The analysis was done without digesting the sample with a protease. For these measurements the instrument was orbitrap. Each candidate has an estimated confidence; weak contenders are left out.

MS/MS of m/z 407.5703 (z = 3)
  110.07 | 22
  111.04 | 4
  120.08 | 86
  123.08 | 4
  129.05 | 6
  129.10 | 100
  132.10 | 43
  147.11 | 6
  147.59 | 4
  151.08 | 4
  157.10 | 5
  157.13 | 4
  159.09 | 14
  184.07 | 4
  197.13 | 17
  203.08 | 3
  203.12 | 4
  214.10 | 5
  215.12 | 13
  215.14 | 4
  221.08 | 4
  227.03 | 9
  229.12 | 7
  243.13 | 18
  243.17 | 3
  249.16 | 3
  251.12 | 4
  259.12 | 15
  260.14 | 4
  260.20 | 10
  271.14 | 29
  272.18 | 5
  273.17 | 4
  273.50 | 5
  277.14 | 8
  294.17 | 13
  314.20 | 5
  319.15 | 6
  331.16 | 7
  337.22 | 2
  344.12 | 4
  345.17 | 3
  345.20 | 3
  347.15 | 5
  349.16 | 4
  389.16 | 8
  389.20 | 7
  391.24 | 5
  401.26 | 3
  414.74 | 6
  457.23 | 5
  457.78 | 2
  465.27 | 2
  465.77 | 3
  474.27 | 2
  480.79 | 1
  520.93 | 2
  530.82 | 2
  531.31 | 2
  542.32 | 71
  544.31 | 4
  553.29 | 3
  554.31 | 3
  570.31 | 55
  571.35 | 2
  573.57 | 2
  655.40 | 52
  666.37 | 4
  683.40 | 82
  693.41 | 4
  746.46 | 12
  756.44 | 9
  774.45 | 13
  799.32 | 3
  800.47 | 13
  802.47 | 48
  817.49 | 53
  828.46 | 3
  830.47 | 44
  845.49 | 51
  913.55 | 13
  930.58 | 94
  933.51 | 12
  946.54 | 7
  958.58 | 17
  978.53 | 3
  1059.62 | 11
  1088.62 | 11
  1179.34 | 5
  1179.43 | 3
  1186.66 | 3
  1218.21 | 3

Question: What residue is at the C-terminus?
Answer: Leucine or isoleucine (L/I)

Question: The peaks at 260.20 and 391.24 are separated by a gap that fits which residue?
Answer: The residue matching the gap of 131.04 is methionine (M), residue mass 131.04.

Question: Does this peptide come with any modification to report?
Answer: No modifications to list.

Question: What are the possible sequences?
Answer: HRYLLFMKL
How sure: near certain
Competing matches: none close

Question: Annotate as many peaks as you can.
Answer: 132.10: y1, 260.20: y2, 391.24: y3, 542.32: y8++, 294.17: b2, 147.59: b2++, 457.23: b3, 229.12: b3++, 570.31: b4, 683.40: b5, 830.47: b6, 243.17: y2-NH3, 277.14: b2-NH3, 553.29: b4-NH3, 666.37: b5-NH3, 655.40: a5, 802.47: a6, 110.07: immonium H, 120.08: immonium F

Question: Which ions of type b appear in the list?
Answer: b2, b3, b4, b5 and b6.